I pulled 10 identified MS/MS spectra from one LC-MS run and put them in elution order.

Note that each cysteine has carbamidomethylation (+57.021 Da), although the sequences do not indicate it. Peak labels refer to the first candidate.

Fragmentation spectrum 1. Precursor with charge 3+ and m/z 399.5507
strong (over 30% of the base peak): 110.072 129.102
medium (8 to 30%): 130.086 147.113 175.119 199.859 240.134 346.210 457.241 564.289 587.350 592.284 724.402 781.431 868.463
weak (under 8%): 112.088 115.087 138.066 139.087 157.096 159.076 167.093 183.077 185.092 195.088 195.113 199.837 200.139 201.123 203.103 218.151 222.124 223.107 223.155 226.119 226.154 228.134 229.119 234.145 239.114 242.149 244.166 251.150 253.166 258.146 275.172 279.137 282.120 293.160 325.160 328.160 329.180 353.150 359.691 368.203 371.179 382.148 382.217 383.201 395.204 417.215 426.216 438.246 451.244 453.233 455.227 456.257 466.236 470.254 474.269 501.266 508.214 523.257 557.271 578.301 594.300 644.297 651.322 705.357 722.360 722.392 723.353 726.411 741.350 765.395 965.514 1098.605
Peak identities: 129.10 -> y1-H2O, 110.07 -> H immonium, 587.35 -> y6, 130.09 -> y1-NH3, 147.11 -> y1, 592.28 -> b6-H2O, 724.40 -> y7, 346.21 -> y4, 240.13 -> b2-H2O, 868.46 -> y9, 781.43 -> y8, 457.24 -> y5-NH3, 474.27 -> y5, 275.17 -> y3, 470.25 -> y10++, 201.12 -> y2-NH3, 705.36 -> b7-H2O, 195.09 -> internal-GH, 282.12 -> internal-SGH, 167.09 -> internal-GH-CO, 218.15 -> y2, 455.23 -> b5-H2O, 417.22 -> b8-H2O++, 395.20 -> internal-SGHL, 251.15 -> internal-HL, 159.08 -> internal-AS, 223.16 -> internal-HL-CO, 242.15 -> internal-LQ, 328.16 -> internal-QAGA, 200.14 -> y2-H2O, 426.22 -> b8++, 453.23 -> b9-NH3++, 329.18 -> b3, 258.15 -> b2
Match: EKASGHLQAGAK
How sure: 0.99

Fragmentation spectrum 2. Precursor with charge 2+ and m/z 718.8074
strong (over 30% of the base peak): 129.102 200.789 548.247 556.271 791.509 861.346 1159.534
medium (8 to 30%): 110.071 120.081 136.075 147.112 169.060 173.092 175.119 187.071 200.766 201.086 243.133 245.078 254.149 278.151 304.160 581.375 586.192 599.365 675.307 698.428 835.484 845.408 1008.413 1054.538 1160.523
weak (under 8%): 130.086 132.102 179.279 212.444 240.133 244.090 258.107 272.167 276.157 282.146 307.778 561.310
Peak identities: 861.35 -> y7, 129.10 -> y1-H2O, 147.11 -> y1, 187.07 -> b2, 1008.41 -> y8, 120.08 -> F immonium, 169.06 -> b2-H2O, 130.09 -> y1-NH3, 282.15 -> b3-H2O, 276.16 -> y2
Match: EGLEFPEDEDEK
How sure: 0.90

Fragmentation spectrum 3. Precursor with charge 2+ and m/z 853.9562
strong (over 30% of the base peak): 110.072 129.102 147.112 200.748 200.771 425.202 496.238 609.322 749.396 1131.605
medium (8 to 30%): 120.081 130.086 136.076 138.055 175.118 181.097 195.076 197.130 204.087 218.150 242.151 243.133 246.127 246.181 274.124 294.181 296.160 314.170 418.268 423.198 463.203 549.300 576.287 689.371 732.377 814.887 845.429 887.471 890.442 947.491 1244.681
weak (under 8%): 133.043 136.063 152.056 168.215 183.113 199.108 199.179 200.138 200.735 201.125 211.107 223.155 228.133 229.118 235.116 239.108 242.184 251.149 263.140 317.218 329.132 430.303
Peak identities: 129.10 -> y1-H2O, 147.11 -> y1, 110.07 -> H immonium, 1131.61 -> y10, 130.09 -> y1-NH3, 218.15 -> y2, 1244.68 -> y11, 845.43 -> p-NH3++, 463.20 -> b4, 576.29 -> b5, 549.30 -> y5, 418.27 -> y4, 195.08 -> b2-NH3, 689.37 -> b6, 317.22 -> y3, 200.14 -> y2-H2O, 201.13 -> y2-NH3
Match: NPNHILQNLNMTVAK
How sure: 0.99

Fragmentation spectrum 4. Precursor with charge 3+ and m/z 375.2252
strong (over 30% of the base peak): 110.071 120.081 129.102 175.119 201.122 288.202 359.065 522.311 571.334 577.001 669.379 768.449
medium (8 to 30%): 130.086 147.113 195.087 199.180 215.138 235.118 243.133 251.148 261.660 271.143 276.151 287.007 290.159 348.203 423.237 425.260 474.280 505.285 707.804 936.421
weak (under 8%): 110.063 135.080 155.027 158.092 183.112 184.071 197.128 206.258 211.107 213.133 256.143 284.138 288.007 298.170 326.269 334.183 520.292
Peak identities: 110.07 -> H immonium, 522.31 -> y4, 120.08 -> F immonium, 669.38 -> y5, 175.12 -> y1, 768.45 -> y6, 288.20 -> y2, 261.66 -> y4++, 199.18 -> a2, 235.12 -> internal-PH, 215.14 -> internal-LE-CO, 243.13 -> internal-LE, 425.26 -> y3, 505.29 -> y4-NH3, 348.20 -> internal-PHI, 251.15 -> internal-HI, 213.13 -> y3++, 158.09 -> y1-NH3
Match: LLEVFPHIR
How sure: 0.99

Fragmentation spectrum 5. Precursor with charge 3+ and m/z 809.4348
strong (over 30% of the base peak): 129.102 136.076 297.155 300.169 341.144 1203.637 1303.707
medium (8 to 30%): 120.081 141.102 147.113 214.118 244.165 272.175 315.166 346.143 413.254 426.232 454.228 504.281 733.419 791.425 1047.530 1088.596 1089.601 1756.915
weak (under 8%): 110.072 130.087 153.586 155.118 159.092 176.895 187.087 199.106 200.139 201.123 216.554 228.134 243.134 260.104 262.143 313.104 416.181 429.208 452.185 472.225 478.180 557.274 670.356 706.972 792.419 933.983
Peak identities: 1303.71 -> y11, 300.17 -> b2, 341.14 -> internal-PEN, 136.08 -> Y immonium, 129.10 -> y1-H2O, 272.18 -> a2, 1756.92 -> y15, 244.17 -> y2, 147.11 -> y1, 733.42 -> y6, 454.23 -> internal-PENI, 426.23 -> internal-NIPT, 504.28 -> y4, 413.25 -> b3, 243.13 -> internal-IE, 200.14 -> internal-NI-CO, 933.98 -> y16-H2O++, 670.36 -> b5, 130.09 -> y1-NH3, 557.27 -> internal-WIEQ, 159.09 -> W immonium, 201.12 -> internal-VT, 228.13 -> internal-NI, 472.23 -> internal-IPTC, 199.11 -> internal-PT
Match: LWIEQPENIPTCLVTKPYPK
How sure: 0.90

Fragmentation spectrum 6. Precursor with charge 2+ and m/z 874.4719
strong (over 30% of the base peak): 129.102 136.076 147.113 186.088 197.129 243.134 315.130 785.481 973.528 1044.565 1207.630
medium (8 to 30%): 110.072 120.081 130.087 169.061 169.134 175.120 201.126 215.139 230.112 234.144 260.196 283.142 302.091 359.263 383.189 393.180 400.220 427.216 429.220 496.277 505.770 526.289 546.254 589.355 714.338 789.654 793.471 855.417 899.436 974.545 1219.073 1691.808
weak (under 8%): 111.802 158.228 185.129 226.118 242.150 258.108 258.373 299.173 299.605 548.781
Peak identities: 1207.63 -> y11, 785.48 -> y7, 1044.57 -> y10, 315.13 -> b3, 136.08 -> Y immonium, 186.09 -> b2, 973.53 -> y9, 129.10 -> y1-H2O, 243.13 -> internal-EL, 147.11 -> y1, 197.13 -> internal-PV, 130.09 -> y1-NH3, 427.22 -> internal-PVTE, 589.36 -> y5, 526.29 -> internal-PVTEV, 215.14 -> internal-EL-CO, 359.26 -> y3, 169.13 -> internal-PV-CO, 169.06 -> b2-NH3, 260.20 -> y2, 230.11 -> internal-QE-CO, 258.11 -> internal-QE
Match: GQELLYAGMPVTEVLK
How sure: 0.99

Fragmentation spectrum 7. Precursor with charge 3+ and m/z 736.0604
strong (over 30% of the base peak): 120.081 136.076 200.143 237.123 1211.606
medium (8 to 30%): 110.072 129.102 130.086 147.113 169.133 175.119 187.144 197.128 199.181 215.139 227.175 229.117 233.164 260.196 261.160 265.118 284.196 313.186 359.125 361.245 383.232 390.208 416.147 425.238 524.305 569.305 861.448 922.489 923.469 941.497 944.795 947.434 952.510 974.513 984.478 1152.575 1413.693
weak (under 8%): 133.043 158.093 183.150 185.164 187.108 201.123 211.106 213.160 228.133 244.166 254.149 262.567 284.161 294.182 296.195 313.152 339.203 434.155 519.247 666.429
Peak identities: 136.08 -> Y immonium, 129.10 -> a2, 147.11 -> y1, 923.47 -> b10-H2O, 361.25 -> y3, 941.50 -> b10, 524.31 -> y4, 1152.58 -> y10, 922.49 -> y8, 425.24 -> internal-PVVE, 130.09 -> y1-NH3, 260.20 -> y2, 296.20 -> internal-PVV, 339.20 -> y6-NH3++, 254.15 -> y4-NH3++, 313.15 -> b4-H2O, 284.16 -> internal-VSP
Match: VGSSVSPVVELTENNGLYTLK
How sure: 0.90

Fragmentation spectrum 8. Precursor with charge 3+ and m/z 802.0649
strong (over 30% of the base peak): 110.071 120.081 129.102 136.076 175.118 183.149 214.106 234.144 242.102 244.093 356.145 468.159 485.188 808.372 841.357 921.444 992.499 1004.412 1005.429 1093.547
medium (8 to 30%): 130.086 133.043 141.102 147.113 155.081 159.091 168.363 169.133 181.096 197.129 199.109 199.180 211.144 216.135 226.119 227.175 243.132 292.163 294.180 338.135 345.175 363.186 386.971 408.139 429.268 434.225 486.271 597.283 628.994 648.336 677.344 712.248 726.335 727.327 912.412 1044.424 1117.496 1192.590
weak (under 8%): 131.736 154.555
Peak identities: 808.37 -> y6, 992.50 -> y8, 175.12 -> y1, 921.44 -> y7, 1093.55 -> y9, 677.34 -> y5, 199.18 -> a2, 227.18 -> b2, 159.09 -> W immonium
Match: ILEESSPDNLNVTAIMNTWTR
How sure: 0.90

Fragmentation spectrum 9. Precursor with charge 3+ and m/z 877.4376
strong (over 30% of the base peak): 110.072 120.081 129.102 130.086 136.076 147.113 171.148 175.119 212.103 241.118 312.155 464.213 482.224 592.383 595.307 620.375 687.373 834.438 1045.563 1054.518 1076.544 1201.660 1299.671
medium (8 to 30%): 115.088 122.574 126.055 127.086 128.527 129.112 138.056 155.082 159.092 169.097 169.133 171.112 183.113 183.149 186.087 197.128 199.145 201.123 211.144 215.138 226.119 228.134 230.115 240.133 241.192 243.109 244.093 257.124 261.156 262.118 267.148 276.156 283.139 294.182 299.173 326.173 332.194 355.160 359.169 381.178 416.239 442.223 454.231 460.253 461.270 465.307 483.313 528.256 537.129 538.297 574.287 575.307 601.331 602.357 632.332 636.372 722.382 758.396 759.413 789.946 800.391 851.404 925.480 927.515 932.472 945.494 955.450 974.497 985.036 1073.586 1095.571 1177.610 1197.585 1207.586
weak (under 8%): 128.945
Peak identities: 120.08 -> F immonium, 834.44 -> y7, 129.10 -> y1-H2O, 1076.54 -> y9, 687.37 -> y6, 147.11 -> y1, 1054.52 -> b10, 130.09 -> y1-NH3, 171.15 -> a2, 574.29 -> y5, 1207.59 -> y10, 442.22 -> b4, 955.45 -> b9, 201.12 -> y2-NH3, 945.49 -> y8-NH3, 199.15 -> b2, 538.30 -> b5-NH3, 332.19 -> y3, 257.12 -> internal-GQA, 460.25 -> y4, 299.17 -> internal-IGQ
Match: VVDQLNGDNVIGQAMNQFLNQNAK
How sure: 0.99

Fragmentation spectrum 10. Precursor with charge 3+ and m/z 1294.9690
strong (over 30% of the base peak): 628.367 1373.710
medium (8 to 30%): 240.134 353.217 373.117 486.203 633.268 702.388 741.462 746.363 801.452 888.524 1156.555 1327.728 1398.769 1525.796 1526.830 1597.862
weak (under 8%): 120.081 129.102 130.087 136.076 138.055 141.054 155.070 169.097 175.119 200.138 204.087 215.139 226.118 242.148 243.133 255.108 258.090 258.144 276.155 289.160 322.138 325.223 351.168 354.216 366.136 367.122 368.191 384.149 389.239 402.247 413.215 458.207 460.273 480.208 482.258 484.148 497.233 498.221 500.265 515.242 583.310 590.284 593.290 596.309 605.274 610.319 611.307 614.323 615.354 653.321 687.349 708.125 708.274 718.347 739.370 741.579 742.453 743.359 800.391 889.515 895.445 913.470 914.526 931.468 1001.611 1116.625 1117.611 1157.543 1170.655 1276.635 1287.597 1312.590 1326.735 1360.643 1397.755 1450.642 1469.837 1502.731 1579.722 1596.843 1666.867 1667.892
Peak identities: 628.37 -> y6, 1373.71 -> y12, 373.12 -> internal-PCD, 888.52 -> y8, 240.13 -> internal-PAA, 353.22 -> internal-IPAA, 633.27 -> internal-PCDIF, 741.46 -> y7, 486.20 -> internal-PCDI, 1526.83 -> b15-H2O, 497.23 -> b5-H2O, 129.10 -> y1-H2O, 482.26 -> internal-PAAIE, 460.27 -> y4, 258.14 -> y2-H2O, 258.09 -> internal-PC, 136.08 -> Y immonium, 226.12 -> internal-PGA, 243.13 -> b2, 1502.73 -> y13, 1116.63 -> y10, 1001.61 -> y9, 389.24 -> y3, 913.47 -> b9-H2O, 515.24 -> b5, 610.32 -> b6-H2O, 498.22 -> b5-NH3, 169.10 -> internal-PA, 276.16 -> y2, 215.14 -> a2, 743.36 -> y13-NH3++, 120.08 -> F immonium, 687.35 -> y12++, 200.14 -> internal-AK, 611.31 -> b6-NH3, 130.09 -> y1-NH3
Match: IENGTIVGFPGAKPYEGENLMYEPCDIFIPAAIEK
How sure: 0.90

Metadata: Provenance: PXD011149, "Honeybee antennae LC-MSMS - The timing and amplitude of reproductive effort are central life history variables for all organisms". Taxonomy: Apis mellifera. The proteins underwent trypsin digestion. Instrument | Q Exactive.